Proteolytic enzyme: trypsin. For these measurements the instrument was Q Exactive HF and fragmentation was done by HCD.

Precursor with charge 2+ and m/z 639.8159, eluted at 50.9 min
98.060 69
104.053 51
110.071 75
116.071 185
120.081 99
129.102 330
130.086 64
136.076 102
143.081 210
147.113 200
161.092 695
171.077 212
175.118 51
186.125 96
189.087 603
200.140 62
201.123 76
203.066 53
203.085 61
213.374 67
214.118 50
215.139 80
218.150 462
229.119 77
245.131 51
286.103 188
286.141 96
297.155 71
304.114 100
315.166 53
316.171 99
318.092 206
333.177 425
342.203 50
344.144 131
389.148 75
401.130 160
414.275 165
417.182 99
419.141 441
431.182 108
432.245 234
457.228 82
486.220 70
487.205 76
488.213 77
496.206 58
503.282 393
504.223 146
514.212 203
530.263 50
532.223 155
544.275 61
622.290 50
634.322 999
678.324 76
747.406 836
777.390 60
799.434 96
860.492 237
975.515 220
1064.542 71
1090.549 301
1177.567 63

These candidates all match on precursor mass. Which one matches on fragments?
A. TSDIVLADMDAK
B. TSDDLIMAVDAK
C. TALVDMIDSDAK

TSDDLIMAVDAK, option B. For the b and y ions, the match counts are 8 for A, 15 for B and 4 for C.

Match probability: 99%
Labelled peaks: 104.05 immonium M; 129.10 y1-H2O; 130.09 y1-NH3; 147.11 y1; 161.09 a2; 171.08 b2-H2O; 189.09 b2; 200.14 y2-H2O; 201.12 y2-NH3; 203.07 int(SD); 203.09 int(MA); 218.15 y2; 229.12 int(DL); 245.13 int(IM); 286.10 b3-H2O; 286.14 int(AVD); 304.11 b3; 315.17 y3-H2O; 316.17 int(IMA); 318.09 int(SDD); 333.18 y3; 342.20 int(DLI); 344.14 int(DDL); 401.13 b4-H2O; 417.18 int(MAVD); 419.14 b4; 432.25 y4; 457.23 int(DDLI); 503.28 y5; 514.21 b5-H2O; 532.22 b5; 634.32 y6; 747.41 y7; 860.49 y8; 975.52 y9; 1090.55 y10; 1177.57 y11